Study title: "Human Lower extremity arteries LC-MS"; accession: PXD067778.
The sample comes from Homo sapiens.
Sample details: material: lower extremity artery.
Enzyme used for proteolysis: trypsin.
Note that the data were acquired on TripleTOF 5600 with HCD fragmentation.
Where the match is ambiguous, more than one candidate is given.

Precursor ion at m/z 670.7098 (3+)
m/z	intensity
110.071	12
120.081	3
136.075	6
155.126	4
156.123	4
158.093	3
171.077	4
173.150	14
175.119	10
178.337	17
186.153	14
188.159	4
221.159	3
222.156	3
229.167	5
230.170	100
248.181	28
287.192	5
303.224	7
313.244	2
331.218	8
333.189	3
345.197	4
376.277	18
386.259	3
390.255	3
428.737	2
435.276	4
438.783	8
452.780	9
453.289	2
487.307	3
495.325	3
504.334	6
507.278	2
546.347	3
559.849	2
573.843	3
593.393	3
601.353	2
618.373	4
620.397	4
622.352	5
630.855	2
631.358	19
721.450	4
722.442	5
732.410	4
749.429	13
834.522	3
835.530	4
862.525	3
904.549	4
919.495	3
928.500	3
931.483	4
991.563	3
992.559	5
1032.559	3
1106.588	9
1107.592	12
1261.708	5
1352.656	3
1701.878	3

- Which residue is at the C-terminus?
  It is lysine (K).

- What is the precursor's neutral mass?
  First m/z − 1.00728, then × 3: 2009.108 Da.

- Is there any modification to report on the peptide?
  Yes - a TMT 6/10/11-plex tag on the N-terminus, a TMT 6/10/11-plex tag on K3 and a TMT 6/10/11-plex tag on K11.

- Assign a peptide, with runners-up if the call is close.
  (+229.16)-TSK(+229.16)ELEDMNQK(+229.16)
Est. probability: 99%
Alternatives: none found

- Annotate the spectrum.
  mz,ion
230.17,tag ion
303.22,a1
331.22,b1
376.28,y1
390.26,a2
452.78,b4 2+
487.31,y2-NH3
504.33,y2
573.84,b6 2+
601.35,y3-NH3
618.37,y3
622.35,b7-H2O 2+
631.36,b7 2+
749.43,y4
904.55,b4
1106.59,y7
1107.59,y7 M+1
1261.71,b7

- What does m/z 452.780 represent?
  The ion at m/z 452.780 is b4 2+, corresponding to the first 4 residues (TSKE), charge 2+.

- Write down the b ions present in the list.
  b1, b4, b6 and b7.